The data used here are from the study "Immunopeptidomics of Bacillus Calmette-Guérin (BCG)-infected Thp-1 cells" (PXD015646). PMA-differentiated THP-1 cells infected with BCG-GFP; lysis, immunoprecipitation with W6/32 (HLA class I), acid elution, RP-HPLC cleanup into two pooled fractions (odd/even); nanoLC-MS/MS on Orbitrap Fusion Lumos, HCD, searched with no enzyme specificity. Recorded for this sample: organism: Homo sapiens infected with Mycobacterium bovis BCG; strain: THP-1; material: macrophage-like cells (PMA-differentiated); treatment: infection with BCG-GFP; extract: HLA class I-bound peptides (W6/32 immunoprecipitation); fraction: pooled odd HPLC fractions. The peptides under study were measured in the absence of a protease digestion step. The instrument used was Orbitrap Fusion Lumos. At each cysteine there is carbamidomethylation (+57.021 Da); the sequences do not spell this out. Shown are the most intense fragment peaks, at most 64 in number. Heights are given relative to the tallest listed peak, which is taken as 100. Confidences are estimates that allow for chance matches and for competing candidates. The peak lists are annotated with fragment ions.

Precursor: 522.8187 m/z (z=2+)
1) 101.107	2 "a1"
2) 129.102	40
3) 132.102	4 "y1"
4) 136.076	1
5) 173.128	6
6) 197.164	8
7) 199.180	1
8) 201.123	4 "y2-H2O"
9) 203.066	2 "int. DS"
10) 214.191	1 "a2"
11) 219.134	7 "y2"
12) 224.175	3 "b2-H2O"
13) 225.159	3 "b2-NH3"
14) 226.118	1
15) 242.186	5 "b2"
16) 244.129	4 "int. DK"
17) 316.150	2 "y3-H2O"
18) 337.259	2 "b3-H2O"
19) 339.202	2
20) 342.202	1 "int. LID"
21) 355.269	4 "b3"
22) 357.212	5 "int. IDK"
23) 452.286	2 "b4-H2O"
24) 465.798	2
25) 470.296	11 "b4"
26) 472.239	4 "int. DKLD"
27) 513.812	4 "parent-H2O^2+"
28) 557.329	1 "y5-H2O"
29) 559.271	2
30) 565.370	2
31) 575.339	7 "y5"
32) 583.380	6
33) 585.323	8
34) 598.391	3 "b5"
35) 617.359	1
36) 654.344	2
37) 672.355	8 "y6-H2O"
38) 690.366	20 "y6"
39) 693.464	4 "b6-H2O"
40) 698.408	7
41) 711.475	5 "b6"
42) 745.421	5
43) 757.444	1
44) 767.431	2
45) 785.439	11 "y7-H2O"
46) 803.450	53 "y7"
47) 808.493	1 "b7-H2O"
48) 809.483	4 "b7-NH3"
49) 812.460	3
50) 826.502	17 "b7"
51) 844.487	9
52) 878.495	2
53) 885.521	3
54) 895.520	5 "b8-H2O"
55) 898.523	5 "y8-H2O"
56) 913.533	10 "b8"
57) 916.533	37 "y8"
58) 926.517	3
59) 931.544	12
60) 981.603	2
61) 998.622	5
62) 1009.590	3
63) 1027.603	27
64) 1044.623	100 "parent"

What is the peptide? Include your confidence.
KLIDKLDSL
ID confidence: very strong